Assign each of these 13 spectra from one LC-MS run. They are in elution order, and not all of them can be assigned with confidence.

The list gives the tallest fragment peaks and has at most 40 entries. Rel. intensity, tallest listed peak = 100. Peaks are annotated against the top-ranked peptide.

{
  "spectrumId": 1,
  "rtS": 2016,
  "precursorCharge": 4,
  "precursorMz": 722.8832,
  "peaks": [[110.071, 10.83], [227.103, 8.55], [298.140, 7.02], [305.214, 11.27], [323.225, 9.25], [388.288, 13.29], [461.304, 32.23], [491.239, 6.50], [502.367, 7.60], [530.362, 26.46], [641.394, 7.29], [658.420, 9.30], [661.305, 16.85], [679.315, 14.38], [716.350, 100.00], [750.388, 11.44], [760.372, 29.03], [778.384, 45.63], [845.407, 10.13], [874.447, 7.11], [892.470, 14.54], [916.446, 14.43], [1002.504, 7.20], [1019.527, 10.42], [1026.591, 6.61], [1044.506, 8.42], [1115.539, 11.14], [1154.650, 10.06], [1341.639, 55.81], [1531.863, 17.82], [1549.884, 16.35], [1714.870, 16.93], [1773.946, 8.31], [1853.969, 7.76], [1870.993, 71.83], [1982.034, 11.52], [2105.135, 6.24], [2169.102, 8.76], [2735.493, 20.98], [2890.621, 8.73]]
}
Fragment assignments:
ion	m/z
imm H	110.071
internal PEA	298.140
intact tag	305.214
y4	491.239
internal QPK[TMTpro]	658.420
b7-H2O	661.305
b7	679.315
y6	716.350
a8	750.388
b8-H2O	760.372
b8	778.384
b9-NH3	874.447
b10-NH3	1002.504
b10	1019.527
b12-NH3	1531.863
First choice: QAHSGPTVLQPK[TMTpro]PEAQAQPQMQGR, weak, 60%

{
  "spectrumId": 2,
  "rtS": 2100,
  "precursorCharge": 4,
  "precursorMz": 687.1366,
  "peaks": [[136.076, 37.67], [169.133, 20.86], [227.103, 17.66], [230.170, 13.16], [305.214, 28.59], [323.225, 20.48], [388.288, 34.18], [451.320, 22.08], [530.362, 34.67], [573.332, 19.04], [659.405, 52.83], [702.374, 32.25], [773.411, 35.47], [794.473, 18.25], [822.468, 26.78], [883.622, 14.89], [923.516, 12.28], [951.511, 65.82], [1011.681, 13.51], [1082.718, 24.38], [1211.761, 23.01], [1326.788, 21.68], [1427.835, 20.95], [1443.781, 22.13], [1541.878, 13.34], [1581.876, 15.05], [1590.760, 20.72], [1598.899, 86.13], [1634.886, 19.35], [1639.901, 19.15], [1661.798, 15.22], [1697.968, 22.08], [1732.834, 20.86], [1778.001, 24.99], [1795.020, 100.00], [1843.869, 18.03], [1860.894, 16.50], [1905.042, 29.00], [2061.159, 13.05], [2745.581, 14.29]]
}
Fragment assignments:
ion	m/z
imm Y	136.076
internal PE	227.103
intact tag	305.214
y1	451.320
b2	530.362
b3	659.405
a4	794.473
b4	822.468
y2	883.622
a5	923.516
b5	951.511
y3	1011.681
y4	1082.718
y5	1211.761
y6	1326.788
y7	1427.835
y8	1541.878
y9-NH3	1581.876
y9	1598.899
y10	1697.968
y11-NH3	1778.001
y11	1795.020
First choice: K[TMTpro]PEYEPVGNTDEAQK[TMTpro]K[TMTpro], moderate, 70%; [TMTpro]-KPEYEPVGNTDEAQK[TMTpro]K[TMTpro], very weak, 25%
These differ only in where the modification sits.

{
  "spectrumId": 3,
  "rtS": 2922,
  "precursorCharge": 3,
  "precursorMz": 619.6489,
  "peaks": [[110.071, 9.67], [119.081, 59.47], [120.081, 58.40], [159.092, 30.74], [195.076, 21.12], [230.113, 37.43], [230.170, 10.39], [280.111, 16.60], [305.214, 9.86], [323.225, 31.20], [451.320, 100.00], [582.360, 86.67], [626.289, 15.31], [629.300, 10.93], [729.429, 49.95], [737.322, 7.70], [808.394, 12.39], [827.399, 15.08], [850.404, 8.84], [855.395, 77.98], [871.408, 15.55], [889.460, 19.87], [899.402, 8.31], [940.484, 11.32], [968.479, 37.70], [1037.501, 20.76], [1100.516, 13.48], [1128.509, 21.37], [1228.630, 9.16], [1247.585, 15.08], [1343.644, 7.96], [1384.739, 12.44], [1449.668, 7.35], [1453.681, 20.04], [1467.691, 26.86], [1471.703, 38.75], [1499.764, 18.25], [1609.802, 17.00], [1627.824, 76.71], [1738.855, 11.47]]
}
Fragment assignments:
ion	m/z
imm F	120.081
b2	230.113
intact tag	305.214
y1	451.320
y2	582.360
b5	629.300
y3	729.429
a7	827.399
b7	855.395
y4	889.460
a8	940.484
b8	968.479
a9	1100.516
b9	1128.509
y7	1228.630
y8	1384.739
y9	1499.764
y10-H2O	1609.802
y10	1627.824
y11-NH3	1738.855
First choice: TQQDRPEIC[Carbamidomethyl]FMK[TMTpro], very strong, 99%
Theoretical neutral mass: 1855.9245 Da | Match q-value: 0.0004

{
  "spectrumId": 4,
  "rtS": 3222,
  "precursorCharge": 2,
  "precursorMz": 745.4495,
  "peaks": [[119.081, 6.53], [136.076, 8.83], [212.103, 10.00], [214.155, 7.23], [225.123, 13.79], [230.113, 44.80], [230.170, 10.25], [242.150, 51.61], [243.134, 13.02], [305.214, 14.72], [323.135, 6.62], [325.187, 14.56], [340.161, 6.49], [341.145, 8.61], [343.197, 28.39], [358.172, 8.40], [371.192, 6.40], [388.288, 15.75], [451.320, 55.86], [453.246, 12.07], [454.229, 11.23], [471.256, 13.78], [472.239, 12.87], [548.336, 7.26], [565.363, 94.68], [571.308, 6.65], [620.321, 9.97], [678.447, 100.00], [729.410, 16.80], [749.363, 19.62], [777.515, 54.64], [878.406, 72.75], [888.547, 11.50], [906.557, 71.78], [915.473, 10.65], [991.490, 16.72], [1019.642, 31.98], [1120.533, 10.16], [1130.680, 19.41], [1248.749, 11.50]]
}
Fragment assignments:
ion	m/z
internal QT-H2O	212.103
a2	214.155
b2-NH3	225.123
internal QT	230.113
b2	242.150
internal IE	243.134
intact tag	305.214
b3-H2O	325.187
internal QTQ-H2O	340.161
b3	343.197
internal QTQ	358.172
internal QIE	371.192
y1	451.320
b4-H2O	453.246
b4-NH3	454.229
b4	471.256
internal TQIE	472.239
y2-NH3	548.336
y2	565.363
y3	678.447
y4	777.515
y5-H2O	888.547
y5	906.557
y6	1019.642
y7-NH3	1130.680
y8	1248.749
First choice: IQTQIEVINK[TMTpro], very strong, 99%
Theoretical neutral mass: 1488.8836 Da | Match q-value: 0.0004

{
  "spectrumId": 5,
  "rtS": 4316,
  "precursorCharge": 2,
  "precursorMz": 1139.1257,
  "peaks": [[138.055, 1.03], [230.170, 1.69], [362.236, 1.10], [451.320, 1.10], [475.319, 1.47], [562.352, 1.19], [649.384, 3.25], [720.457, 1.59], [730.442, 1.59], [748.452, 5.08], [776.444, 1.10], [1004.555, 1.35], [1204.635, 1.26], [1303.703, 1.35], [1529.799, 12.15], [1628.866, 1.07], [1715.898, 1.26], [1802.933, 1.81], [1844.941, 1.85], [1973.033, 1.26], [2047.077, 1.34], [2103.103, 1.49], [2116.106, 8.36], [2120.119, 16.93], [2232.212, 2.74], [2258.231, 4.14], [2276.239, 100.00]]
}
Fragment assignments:
ion	m/z
b1	362.236
y1	451.320
b2	475.319
b3	562.352
b4	649.384
a5	720.457
b5-H2O	730.442
b5	748.452
y6	1004.555
y8	1204.635
y9	1303.703
y11	1529.799
y12	1628.866
y13	1715.898
y14	1802.933
First choice: [TMTpro]-GLSSVPEVAEVETTTK[TMTpro] + a sodium ion in place of a proton (+21.982 Da) (site open), strong, 90%

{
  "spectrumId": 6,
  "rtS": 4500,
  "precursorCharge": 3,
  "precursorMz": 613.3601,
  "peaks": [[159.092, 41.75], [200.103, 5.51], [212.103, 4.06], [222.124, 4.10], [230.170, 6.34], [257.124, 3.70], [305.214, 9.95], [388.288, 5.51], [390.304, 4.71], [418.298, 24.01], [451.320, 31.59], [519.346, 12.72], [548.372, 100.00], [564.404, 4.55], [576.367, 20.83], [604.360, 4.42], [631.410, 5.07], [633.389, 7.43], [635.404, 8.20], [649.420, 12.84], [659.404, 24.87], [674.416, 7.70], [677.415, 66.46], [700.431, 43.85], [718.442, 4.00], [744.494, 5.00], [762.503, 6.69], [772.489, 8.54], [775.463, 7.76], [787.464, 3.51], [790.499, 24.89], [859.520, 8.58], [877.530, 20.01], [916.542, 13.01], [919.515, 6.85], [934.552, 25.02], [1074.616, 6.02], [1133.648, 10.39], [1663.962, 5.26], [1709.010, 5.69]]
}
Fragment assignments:
ion	m/z
imm W	159.092
intact tag	305.214
a1	390.304
b1	418.298
y1	451.320
b2	519.346
y2	548.372
b3	576.367
y3	635.404
a4	649.420
b4-H2O	659.404
b4	677.415
y4-H2O	700.431
y4	718.442
a5	762.503
b5-H2O	772.489
b5	790.499
b6-H2O	859.520
b6	877.530
b7-H2O	916.542
b7	934.552
First choice: [TMTpro]-LTGTLSGWT[Dehydrated]SPK[TMTpro], strong, 90%
Theoretical neutral mass: 1837.0595 Da

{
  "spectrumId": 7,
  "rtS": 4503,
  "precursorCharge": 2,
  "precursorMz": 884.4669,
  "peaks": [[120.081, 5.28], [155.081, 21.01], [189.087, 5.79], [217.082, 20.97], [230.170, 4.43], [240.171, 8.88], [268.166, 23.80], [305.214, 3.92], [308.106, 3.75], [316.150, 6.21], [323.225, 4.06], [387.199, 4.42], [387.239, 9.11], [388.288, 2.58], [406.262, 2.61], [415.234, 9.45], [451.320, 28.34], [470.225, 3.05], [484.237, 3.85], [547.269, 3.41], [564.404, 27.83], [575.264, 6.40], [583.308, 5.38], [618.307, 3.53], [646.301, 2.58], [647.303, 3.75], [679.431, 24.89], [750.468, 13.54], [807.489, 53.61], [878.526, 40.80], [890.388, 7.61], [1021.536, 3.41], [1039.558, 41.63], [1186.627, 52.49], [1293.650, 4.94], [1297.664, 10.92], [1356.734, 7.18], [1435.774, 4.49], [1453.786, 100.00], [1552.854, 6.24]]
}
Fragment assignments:
ion	m/z
imm F	120.081
internal PG	155.081
a2	189.087
b2	217.082
internal PGI	268.166
intact tag	305.214
internal FC[Carbamidomethyl]	308.106
b3	316.150
internal PGIF	415.234
y1	451.320
b5	470.225
y2	564.404
internal PGIFC[Carbamidomethyl]	575.264
b6	583.308
internal PGIFC[Carbamidomethyl]A	646.301
y3	679.431
y4	750.468
y5	807.489
y6	878.526
y7-NH3	1021.536
First choice: SEVPGIFC[Carbamidomethyl]AGADLK[TMTpro], very strong, 99%
Theoretical neutral mass: 1766.9198 Da | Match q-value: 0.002

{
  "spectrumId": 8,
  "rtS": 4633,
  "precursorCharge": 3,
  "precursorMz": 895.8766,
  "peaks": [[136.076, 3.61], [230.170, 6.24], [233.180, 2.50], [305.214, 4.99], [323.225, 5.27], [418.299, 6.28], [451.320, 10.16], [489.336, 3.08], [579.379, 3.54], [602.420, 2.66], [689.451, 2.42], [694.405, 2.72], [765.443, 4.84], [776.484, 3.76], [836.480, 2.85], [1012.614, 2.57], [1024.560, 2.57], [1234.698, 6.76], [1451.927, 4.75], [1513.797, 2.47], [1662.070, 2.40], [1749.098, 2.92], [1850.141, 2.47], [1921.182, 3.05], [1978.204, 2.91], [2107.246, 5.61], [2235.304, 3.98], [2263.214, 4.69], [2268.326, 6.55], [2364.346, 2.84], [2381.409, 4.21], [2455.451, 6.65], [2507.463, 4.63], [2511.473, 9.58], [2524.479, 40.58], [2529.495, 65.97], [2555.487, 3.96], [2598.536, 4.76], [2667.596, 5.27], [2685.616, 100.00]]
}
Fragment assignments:
ion	m/z
intact tag	305.214
b1	418.299
y1	451.320
b2	489.336
y2	579.379
b3	602.420
b4	689.451
y4	765.443
b5	776.484
y5	836.480
y7	1024.560
y9	1234.698
b11	1451.927
b13	1662.070
b14	1749.098
b15	1850.141
b16	1921.182
b17	1978.204
b18	2107.246
b19	2235.304
y19	2268.326
prec	2685.616
First choice: [TMTpro]-LALSSPR[Dimethyl]PILAPLSTAGEQK[TMTpro], weak, 45%

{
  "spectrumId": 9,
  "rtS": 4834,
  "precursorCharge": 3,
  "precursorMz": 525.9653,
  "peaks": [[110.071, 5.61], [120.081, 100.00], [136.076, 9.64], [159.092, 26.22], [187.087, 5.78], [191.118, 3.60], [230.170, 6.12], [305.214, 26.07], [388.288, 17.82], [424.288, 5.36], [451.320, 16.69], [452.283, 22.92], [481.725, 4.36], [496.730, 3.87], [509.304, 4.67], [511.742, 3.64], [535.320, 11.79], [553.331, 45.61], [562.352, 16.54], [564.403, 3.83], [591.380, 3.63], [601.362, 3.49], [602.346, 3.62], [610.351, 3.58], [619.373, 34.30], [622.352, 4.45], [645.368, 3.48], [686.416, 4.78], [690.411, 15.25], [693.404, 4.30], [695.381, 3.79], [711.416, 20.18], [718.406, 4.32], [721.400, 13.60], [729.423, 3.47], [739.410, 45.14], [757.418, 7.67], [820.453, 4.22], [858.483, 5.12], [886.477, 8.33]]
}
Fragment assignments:
ion	m/z
imm F	120.081
imm W	159.092
intact tag	305.214
a1	424.288
y1	451.320
b1	452.283
b2-H2O	535.320
b2	553.331
y2	562.352
y3-H2O	601.362
y3-NH3	602.346
y3	619.373
y4	690.411
a3	711.416
b3-H2O	721.400
b3	739.410
y5-NH3	820.453
a4	858.483
b4	886.477
First choice: [TMTpro]-FTWFAGE[Dehydrated]K[TMTpro], strong, 90%
Theoretical neutral mass: 1574.8742 Da | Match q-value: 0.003

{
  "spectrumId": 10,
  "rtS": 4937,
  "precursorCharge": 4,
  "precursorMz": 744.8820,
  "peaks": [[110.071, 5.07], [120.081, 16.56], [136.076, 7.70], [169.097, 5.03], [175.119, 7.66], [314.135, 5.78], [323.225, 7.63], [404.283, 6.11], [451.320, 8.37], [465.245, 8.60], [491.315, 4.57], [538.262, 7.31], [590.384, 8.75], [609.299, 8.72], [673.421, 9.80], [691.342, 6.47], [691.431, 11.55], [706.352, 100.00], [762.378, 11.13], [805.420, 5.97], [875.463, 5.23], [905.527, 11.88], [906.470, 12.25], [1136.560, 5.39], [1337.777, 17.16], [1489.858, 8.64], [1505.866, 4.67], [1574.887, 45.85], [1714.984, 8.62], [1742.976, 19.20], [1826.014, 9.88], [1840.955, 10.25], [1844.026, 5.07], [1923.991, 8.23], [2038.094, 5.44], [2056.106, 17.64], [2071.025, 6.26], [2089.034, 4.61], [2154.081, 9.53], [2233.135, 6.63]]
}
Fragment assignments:
ion	m/z
imm F	120.081
imm Y	136.076
internal PA	169.097
y1	175.119
b1	404.283
b2	491.315
y4	538.262
b3	590.384
y5	609.299
b4-H2O	673.421
b4	691.431
y6	706.352
y7	805.420
b6	905.527
y8	906.470
y10	1136.560
b9	1337.777
b11	1505.866
b12-H3PO4	1574.887
b14-H3PO4	1742.976
b14	1840.955
b15-H3PO4	1844.026
b15-H2O	1923.991
y19-H3PO4	2089.034
b17-H2O	2154.081
First choice: [TMTpro]-VSVTVDYIRPAS[Phospho]PATETVPAFSER, strong, 95%
Theoretical neutral mass: 2975.4966 Da | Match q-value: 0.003

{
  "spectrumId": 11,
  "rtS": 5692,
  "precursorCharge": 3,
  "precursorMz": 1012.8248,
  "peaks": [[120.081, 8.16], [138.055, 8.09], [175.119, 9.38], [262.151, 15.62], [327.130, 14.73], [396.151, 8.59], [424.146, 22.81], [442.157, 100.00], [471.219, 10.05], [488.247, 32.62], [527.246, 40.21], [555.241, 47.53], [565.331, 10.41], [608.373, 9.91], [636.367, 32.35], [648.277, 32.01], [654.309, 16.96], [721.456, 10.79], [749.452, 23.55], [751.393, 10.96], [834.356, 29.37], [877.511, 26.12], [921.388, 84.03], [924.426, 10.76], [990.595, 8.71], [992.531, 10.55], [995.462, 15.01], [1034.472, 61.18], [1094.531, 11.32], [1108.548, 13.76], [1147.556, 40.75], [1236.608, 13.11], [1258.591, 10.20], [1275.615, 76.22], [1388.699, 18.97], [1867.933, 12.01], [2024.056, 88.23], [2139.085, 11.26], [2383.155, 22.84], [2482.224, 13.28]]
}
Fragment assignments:
ion	m/z
y1	175.119
y2	262.151
y4-NH3	471.219
y4	488.247
y5	648.277
y6	834.356
y7	921.388
y8	1034.472
y9	1147.556
y10-NH3	1258.591
y10	1275.615
y11	1388.699
First choice: [TMTpro]-QN[Ammonia-loss]TDIVDEDPYAIQIISWC[Carbamidomethyl]PESR, very weak, 25%; [TMTpro]-Q[Ammonia-loss]NTDIVDEDPYAIQIISWC[Carbamidomethyl]PESR, very weak, 10%
These differ only in where the modification sits.

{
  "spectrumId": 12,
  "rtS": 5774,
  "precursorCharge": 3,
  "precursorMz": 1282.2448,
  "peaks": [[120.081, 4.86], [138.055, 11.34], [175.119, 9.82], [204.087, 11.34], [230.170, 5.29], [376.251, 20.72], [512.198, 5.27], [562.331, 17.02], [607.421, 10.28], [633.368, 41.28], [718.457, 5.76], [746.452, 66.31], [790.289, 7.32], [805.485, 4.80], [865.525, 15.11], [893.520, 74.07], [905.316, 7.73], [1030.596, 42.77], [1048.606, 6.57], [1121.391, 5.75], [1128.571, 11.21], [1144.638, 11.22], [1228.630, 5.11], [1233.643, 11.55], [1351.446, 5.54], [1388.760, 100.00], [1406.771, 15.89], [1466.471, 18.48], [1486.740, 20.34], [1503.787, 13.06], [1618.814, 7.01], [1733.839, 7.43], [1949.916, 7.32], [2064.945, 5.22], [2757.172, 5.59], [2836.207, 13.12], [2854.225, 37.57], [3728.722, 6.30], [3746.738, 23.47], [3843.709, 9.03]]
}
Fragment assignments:
ion	m/z
imm F	120.081
y1	175.119
b1	376.251
internal PPSDD	512.198
b2	562.331
y2	607.421
b3	633.368
a4	718.457
b4	746.452
y4-H3PO4	805.485
a5	865.525
b5	893.520
y6-H3PO4	1030.596
y6	1128.571
y7-H3PO4	1144.638
y9-H3PO4	1388.760
y9	1486.740
y10-H3PO4	1503.787
y11-H3PO4	1618.814
y12-H3PO4	1733.839
y14-H3PO4	1949.916
y15-H3PO4	2064.945
y21-H3PO4	2757.172
y22-H3PO4	2854.225
First choice: [TMTpro]-AWALFPPSDDYDDTDDDDPFNPQES[Phospho]K[TMTpro]R, strong, 95%
Theoretical neutral mass: 3843.7075 Da | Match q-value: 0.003

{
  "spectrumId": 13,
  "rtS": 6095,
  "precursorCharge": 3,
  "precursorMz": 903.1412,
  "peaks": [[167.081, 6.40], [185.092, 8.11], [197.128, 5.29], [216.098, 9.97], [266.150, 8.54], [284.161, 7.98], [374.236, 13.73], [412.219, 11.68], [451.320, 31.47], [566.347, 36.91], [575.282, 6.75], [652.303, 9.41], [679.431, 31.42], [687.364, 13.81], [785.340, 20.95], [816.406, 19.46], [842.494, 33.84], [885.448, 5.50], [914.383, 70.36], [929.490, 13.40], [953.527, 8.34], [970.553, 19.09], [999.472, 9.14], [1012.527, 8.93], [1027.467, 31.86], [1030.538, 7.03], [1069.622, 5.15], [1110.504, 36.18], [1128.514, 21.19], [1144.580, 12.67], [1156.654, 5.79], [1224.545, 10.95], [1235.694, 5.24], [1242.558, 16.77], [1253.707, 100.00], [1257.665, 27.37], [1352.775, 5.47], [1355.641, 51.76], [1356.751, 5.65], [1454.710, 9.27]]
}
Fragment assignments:
ion	m/z
internal PS-H2O	167.081
internal PS	185.092
internal VP	197.128
internal TN	216.098
internal VPS-H2O	266.150
internal VPS	284.161
internal PSVQ	412.219
y1	451.320
y2	566.347
internal PSVQY	575.282
b3-H2O	652.303
y3	679.431
b4-H3PO4	687.364
b4	785.340
b5-H3PO4	816.406
y4	842.494
b5	914.383
b6-H3PO4	929.490
y5-NH3	953.527
y5	970.553
a6	999.472
b6	1027.467
b7-H3PO4	1030.538
y6	1069.622
b7-H2O	1110.504
b7	1128.514
b8-H3PO4	1144.580
y7	1156.654
b8-H2O	1224.545
y8-H2O	1235.694
b8	1242.558
y8	1253.707
b9-H3PO4	1257.665
y9	1352.775
b9	1355.641
b10	1454.710
First choice: [TMTpro]-S[Phospho]PTDEITNLVPSVQYLDK[TMTpro], very strong, 98%
Theoretical neutral mass: 2706.4014 Da | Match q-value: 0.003

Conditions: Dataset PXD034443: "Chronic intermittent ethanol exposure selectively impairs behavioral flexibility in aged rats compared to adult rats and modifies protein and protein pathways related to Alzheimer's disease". Organism: Rattus norvegicus. Recorded for this sample: material: hippocampus; time: young adult (8 weeks old at start); tmt mix: ethanol gavage and water gavage rats; fraction: 20. Cleaved with trypsin. The instrument was Q Exactive HF.